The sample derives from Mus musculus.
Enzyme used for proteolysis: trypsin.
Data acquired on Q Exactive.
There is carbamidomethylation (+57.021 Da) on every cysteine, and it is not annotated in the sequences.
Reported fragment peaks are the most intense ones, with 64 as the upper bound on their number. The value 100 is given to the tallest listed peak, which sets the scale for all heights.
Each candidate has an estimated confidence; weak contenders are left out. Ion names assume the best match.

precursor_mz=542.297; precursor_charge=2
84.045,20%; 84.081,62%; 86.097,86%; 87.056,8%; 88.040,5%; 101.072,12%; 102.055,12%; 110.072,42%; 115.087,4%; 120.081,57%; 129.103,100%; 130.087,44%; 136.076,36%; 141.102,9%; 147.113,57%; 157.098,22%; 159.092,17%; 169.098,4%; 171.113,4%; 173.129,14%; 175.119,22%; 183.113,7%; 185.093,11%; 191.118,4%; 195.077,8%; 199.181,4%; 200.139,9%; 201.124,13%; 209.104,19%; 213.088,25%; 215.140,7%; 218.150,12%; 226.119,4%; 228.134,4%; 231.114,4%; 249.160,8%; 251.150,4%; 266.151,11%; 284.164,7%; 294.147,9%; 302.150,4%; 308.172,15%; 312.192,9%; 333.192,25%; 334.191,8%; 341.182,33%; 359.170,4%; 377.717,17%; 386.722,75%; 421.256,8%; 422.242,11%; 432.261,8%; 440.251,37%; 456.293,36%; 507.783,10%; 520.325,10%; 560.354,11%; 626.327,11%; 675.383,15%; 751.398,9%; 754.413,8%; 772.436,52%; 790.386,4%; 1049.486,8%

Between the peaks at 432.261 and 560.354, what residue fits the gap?
It works out to 128.093, which fits lysine (K) (residue mass 128.095).

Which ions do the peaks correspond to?
147.113 y1 | 333.192 y2 | 432.261 y3 | 560.354 y4 | 675.383 y5 | 772.436 y6 | 386.722 y6^2 | 213.088 b2 | 751.398 b7 | 129.103 y1-H2O | 130.087 y1-NH3 | 377.717 y6-H2O^2 | 195.077 b2-H2O | 294.147 b3-H2O | 84.045 a1 | 185.093 a2 | 284.164 a3 | 341.182 int. PDK | 440.251 int. VPDK | 626.327 int. PDKVW | 84.081 imm(K-NH3) | 88.040 imm(D) | 101.072 imm(Q) | 159.092 imm(W)

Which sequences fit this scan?
[-17.0265]-QTVPDKVWK
Assignment confidence: 0.99
Not ruled out: none found

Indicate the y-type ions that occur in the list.
y1, y2, y3, y4, y5 and y6.